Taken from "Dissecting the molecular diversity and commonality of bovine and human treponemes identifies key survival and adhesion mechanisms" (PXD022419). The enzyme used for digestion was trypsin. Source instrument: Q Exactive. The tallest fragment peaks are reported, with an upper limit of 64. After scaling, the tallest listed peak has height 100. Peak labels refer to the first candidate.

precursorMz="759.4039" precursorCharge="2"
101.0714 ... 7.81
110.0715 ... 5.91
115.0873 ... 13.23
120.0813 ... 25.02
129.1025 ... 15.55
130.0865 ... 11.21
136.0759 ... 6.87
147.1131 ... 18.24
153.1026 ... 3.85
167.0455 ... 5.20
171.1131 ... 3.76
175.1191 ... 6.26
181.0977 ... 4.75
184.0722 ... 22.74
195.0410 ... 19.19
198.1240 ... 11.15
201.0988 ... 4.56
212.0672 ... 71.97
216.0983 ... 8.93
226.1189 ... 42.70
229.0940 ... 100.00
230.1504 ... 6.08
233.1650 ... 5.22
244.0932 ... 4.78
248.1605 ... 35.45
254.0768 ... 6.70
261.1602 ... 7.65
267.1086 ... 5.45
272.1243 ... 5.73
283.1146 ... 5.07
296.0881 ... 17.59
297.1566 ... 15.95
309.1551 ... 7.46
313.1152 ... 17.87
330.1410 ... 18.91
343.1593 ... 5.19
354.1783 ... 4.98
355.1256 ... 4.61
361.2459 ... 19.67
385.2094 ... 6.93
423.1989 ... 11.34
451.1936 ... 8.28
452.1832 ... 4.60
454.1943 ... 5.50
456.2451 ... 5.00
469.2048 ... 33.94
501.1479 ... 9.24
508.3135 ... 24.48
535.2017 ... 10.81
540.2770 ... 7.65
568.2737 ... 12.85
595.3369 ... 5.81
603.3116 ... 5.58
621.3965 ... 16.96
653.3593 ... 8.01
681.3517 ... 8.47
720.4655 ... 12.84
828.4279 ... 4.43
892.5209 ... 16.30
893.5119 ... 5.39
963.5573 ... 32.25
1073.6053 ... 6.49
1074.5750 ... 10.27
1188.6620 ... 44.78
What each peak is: 101.0714 imm Q, 120.0813 imm F, 129.1025 y_1-H2O, 130.0865 y_1-NH3, 147.1131 y_1, 198.1240 internal PQ-CO, 201.0988 a_2, 212.0672 b_2-NH3, 216.0983 internal NT, 226.1189 internal PQ, 229.0940 b_2, 230.1504 y_2-H2O, 233.1650 internal LF-CO, 244.0932 internal AGD, 248.1605 y_2, 261.1602 internal LF, 272.1243 internal GDV, 297.1566 internal PQA, 313.1152 b_3-NH3, 330.1410 b_3, 343.1593 internal AGDV, 354.1783 internal PQAG, 361.2459 y_3, 385.2094 internal GDVL, 469.2048 internal PQAGD, 508.3135 y_4, 568.2737 internal PQAGDV, 621.3965 y_5, 720.4655 y_6, 892.5209 y_8, 963.5573 y_9, 1073.6053 y_10-H2O, 1074.5750 y_10-NH3, 1188.6620 y_11
What it could be:
1. NNTPQAGDVLFLTK (99%)
Formula: C67H108N18O22 | Explained intensity: 74% | Cleavages seen: 10 of 13 | Protein match: Selenide, water dikinase (selD, A0AA87NV01) | Protein positions: 171-184 | Neutral mass: 1516.793 Da | Stretches of unproven order: P4-Q5, G7-D8